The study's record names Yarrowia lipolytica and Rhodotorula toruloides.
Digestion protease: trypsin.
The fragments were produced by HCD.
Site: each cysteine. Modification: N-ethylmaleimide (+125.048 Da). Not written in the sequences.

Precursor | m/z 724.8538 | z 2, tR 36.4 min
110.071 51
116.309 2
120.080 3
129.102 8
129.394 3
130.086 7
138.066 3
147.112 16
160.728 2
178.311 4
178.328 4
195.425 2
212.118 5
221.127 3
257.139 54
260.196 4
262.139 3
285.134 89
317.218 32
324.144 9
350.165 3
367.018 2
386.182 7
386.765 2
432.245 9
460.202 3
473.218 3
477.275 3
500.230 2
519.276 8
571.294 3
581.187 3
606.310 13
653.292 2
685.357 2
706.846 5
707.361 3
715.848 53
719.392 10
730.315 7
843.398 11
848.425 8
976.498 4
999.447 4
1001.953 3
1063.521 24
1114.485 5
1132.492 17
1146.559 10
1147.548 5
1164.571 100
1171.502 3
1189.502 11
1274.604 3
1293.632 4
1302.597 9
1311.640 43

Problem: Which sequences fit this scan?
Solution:
1) HFTSQELSSDGLK | 0.99

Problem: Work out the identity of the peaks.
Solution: 110.07 -> imm H, 120.08 -> imm F, 129.10 -> y1-H2O, 130.09 -> y1-NH3, 147.11 -> y1, 257.14 -> a2, 260.20 -> y2, 285.13 -> b2, 317.22 -> y3, 386.18 -> b3, 432.25 -> y4, 473.22 -> b4, 500.23 -> b9-H2O 2+, 519.28 -> y5, 606.31 -> y6, 715.85 -> p-H2O 2+, 719.39 -> y7, 730.32 -> b6, 843.40 -> b7, 976.50 -> y9, 999.45 -> b9-H2O, 1063.52 -> y10, 1114.49 -> b10-H2O, 1132.49 -> b10, 1146.56 -> y11-H2O, 1147.55 -> y11-NH3, 1164.57 -> y11, 1171.50 -> b11-H2O, 1189.50 -> b11, 1274.60 -> a12, 1293.63 -> y12-H2O, 1302.60 -> b12, 1311.64 -> y12